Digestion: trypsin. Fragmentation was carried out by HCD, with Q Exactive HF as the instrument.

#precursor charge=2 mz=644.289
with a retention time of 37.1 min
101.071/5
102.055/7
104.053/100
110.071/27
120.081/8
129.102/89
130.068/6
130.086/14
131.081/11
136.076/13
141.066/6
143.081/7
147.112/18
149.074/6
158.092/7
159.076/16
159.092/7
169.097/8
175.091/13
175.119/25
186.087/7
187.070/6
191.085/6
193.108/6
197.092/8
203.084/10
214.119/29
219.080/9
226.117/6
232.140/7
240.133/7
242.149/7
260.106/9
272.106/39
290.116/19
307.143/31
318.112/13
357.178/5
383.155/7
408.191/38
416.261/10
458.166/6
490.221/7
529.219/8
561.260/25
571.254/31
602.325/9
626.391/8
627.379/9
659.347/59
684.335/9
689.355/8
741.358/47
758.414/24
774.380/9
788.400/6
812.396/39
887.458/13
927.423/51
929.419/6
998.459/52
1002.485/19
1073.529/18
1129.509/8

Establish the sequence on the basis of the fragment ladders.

For precursor m/z 644.289 and charge 2+: neutral mass 1286.563 Da.

y series, reading in from the C-terminus, initial value water plus a proton (19.018):
y1 147.112: +128.094 = K
y2 307.143: +160.031 = C(+57.02)
y3 408.191: +101.048 = T
y4 571.254: +163.063 = Y
y5 684.335: +113.081 = L/I
y6 741.358: +57.023 = G
y7 812.396: +71.038 = A
y8 927.423: +115.027 = D
y9 998.459: +71.036 = A
y10 1129.509: +131.050 = M
Spacing between the final y ion and MH+: 158.06 = maybe A + S, or G + T; order not shown

We read the b series from the N-terminus, starting from a proton (1.007):
b2 159.076: +158.069 = maybe A + S, or G + T; order not shown
b3 290.116: +131.040 = M

Combined: [158.069 Da]MADAGLYTC(+57.02)K. These steps give only the mass of each gap. L stands for leucine or isoleucine, which have the same mass.

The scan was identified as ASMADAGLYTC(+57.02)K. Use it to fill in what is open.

158.069 = AS (calculated 158.069)
The whole peptide comes to 1286.564 Da, against 1286.563 measured.

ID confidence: very high
Annotated peaks: 104.053 = immonium M, 129.102 = y(1)-H2O, 130.086 = y(1)-NH3, 131.081 = a(2), 136.076 = immonium Y, 141.066 = b(2)-H2O, 147.112 = y(1), 159.076 = b(2), 175.091 = internal MA-CO, 187.070 = internal AD, 191.085 = internal SM-CO, 203.084 = internal MA, 219.080 = internal SM, 242.149 = internal AGL, 272.106 = b(3)-H2O, 290.116 = b(3), 307.143 = y(2), 318.112 = internal MAD, 357.178 = internal DAGL, 408.191 = y(3), 458.166 = b(5)-H2O, 571.254 = y(4), 684.335 = y(5), 741.358 = y(6), 812.396 = y(7), 927.423 = y(8), 998.459 = y(9), 1129.509 = y(10)